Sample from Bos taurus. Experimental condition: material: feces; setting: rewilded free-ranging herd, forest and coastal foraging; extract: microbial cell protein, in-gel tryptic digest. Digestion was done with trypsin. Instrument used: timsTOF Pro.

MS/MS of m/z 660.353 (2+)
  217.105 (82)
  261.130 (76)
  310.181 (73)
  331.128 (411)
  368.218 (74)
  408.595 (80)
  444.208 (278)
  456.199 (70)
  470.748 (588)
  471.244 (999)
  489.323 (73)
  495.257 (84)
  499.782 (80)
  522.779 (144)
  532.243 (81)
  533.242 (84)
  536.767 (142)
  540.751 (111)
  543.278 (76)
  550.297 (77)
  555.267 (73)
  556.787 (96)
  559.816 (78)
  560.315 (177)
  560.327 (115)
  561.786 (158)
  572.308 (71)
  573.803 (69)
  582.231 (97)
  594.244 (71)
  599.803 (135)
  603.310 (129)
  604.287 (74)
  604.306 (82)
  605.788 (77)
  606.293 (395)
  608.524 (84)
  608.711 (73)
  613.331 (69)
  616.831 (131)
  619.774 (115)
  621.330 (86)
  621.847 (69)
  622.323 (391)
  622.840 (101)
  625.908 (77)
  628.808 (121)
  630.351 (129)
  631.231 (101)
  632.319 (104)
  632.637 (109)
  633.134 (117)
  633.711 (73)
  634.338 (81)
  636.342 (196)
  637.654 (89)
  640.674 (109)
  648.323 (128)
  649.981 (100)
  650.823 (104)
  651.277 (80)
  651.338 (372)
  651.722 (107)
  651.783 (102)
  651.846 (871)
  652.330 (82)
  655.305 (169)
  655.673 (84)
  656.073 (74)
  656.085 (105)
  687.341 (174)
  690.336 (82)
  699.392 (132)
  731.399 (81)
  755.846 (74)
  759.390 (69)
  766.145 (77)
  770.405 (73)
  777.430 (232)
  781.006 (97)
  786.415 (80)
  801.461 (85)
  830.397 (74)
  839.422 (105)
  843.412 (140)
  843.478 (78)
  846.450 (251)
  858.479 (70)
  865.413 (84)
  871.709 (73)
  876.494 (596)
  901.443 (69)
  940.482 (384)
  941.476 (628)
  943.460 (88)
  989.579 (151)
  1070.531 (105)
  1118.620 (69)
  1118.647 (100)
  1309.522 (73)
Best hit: SNEIVRFPTEK
Reliability: 99%
PTMs: none | Calculated monoisotopic mass: 1318.6881 Da | Cleavages seen: 8 of 10 | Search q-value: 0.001 | Protein match: Myeloperoxidase (MPO, A6QPT4) | Residues: 205-215 | Species: Bos taurus | Precursor neutral mass: 1318.691 Da | Termini: one end was not made by the enzyme
Annotated peaks: y5 at 621.330 | y6 at 777.430 | y7 at 876.494 | y8 at 989.579 | y9 at 1118.620 | y9++ at 559.816 | y10++ at 616.831 | b3 at 331.128 | b4 at 444.208 | b5 at 543.278 | b6 at 699.392 | b7 at 846.450 | b9++ at 522.779 | y5-H2O at 603.310 | y5-NH3 at 604.306 | y7-H2O at 858.479 | parent-H2O++ at 651.338 | parent-NH3++ at 651.846